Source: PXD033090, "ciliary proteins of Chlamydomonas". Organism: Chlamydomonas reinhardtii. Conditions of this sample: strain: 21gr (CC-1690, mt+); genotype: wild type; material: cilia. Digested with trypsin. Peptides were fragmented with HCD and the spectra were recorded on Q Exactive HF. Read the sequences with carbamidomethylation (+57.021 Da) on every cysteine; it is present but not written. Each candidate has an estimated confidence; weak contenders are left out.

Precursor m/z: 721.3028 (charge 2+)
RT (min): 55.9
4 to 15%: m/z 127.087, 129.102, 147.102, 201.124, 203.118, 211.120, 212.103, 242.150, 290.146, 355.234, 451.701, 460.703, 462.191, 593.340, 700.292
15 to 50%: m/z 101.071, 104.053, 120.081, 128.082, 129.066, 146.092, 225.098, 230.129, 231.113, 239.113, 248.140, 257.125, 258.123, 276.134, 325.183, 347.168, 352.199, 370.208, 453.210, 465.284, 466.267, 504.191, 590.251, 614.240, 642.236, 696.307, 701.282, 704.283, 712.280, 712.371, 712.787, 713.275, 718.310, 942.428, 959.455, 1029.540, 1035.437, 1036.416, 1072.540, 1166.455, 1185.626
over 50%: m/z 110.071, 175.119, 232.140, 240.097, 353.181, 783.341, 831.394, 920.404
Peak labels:
  175.119 y1
  290.146 y2
  453.210 y3
  696.307 y5
  783.341 y6
  920.404 y7
  460.703 y7^2+
  1035.437 y8
  1166.455 y9
  276.134 b2
  451.701 y7-H2O^2+
  258.123 b2-H2O
  504.191 b4-H2O
  642.236 b5-NH3
  101.071 a1
  248.140 a2
  712.787 precursor-NH3^2+
  104.053 immonium M
  110.071 immonium H
  120.081 immonium F
ID: QFMDHSGWYDR, very high
Formula: C64H84N18O19S; Theoretical neutral mass: 1440.5881 Da; Precursor mass error: +2.1 ppm; Intensity explained: 37%; Bonds covered: 8 of 10; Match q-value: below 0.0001; Precursor neutral mass: 1440.591 Da
Another precursor seems to contribute: QQLLQLQQDDGR, charge 2, m/z 721.37; its peaks: y2 232.140, b2 257.125, y3 347.168, b3 370.208, y4 462.191, y5 590.251, y6 718.310, y7 831.394, y8 959.455, y9 1072.540, y10 1185.626